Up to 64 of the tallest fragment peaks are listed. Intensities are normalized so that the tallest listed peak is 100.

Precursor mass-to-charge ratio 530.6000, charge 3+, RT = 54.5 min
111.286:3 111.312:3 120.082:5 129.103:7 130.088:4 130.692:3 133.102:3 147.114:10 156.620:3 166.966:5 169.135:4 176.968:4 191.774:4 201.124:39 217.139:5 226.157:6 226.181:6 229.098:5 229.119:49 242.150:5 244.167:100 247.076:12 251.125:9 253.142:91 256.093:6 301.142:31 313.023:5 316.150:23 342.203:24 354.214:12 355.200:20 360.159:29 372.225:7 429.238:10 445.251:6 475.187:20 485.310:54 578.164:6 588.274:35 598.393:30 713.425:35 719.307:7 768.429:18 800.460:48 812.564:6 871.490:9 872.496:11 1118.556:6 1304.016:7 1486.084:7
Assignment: IDLMDMASDILQPK, fairly confident, 90%
Mods: none
Formula: C68H116N16O23S2
Calculated monoisotopic mass: 1588.7841 Da
From protein: Delta(3,5)-Delta(2,4)-dienoyl-CoA isomerase, mitochondrial (ECH1, Q13011)
Species: Homo sapiens
Measured neutral mass: 1588.778 Da
Peaks accounted for:
111.286 3 ?
111.312 3 ?
120.082 5 ?
129.103 7 y1-H2O
130.088 4 y1-NH3
130.692 3 ?
133.102 3 ?
147.114 10 y1
156.620 3 ?
166.966 5 ?
169.135 4 ?
176.968 4 ?
191.774 4 ?
201.124 39 a2
217.139 5 ?
226.157 6 y2-H2O
226.181 6 ?
229.098 5 ?
229.119 49 b2
242.150 5 internal LQ
244.167 100 y2
247.076 12 internal MD
251.125 9 ?
253.142 91 ?
256.093 6 ?
301.142 31 ?
313.023 5 ?
316.150 23 internal SDI
342.203 24 b3
354.214 12 y3-H2O
355.200 20 y3-NH3
360.159 29 internal DLM
372.225 7 y3
429.238 10 internal SDIL
445.251 6 ?
475.187 20 internal DLMD
485.310 54 y4
578.164 6 ?
588.274 35 b5
598.393 30 y5
713.425 35 y6
719.307 7 b6
768.429 18 ?
800.460 48 y7
812.564 6 ?
871.490 9 y8
872.496 11 ?
1118.556 6 ?
1304.016 7 ?
1486.084 7 ?

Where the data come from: Taxon: Homo sapiens. Acquired with HCD fragmentation.